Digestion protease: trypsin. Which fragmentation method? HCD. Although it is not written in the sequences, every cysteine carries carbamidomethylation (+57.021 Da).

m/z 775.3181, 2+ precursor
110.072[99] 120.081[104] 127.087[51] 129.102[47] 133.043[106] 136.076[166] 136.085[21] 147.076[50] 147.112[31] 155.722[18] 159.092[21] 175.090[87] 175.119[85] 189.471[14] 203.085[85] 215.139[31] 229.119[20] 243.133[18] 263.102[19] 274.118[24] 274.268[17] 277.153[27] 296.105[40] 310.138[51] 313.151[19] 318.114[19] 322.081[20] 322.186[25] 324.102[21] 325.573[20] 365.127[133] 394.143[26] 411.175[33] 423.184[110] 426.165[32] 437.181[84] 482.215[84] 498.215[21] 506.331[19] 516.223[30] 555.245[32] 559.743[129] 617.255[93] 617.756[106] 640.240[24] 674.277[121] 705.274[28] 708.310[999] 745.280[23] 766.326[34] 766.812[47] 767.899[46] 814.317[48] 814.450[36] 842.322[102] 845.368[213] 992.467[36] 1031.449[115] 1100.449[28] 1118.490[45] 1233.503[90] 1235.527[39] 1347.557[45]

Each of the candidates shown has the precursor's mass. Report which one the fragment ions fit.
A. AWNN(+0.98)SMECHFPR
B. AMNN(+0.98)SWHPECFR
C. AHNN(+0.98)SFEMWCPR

Which one? B, AMNN(+0.98)SWHPECFR.

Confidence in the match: very high
Peak annotations: [(110.072, "imm H"), (120.081, "imm F"), (133.043, "imm C(cam)"), (159.092, "imm W"), (175.090, "a2"), (175.119, "y1"), (203.085, "b2"), (274.118, "internal SW"), (322.186, "y2"), (411.175, "internal SWH"), (423.184, "y6++"), (482.215, "y3"), (516.223, "y7++"), (559.743, "y8++"), (617.255, "y9++"), (617.756, "y9++ isotope"), (674.277, "y10++"), (705.274, "b6"), (708.310, "y5"), (766.812, "precursor-NH3++"), (842.322, "b7"), (845.368, "y6"), (1031.449, "y7"), (1118.490, "y8"), (1233.503, "y9"), (1347.557, "y10")]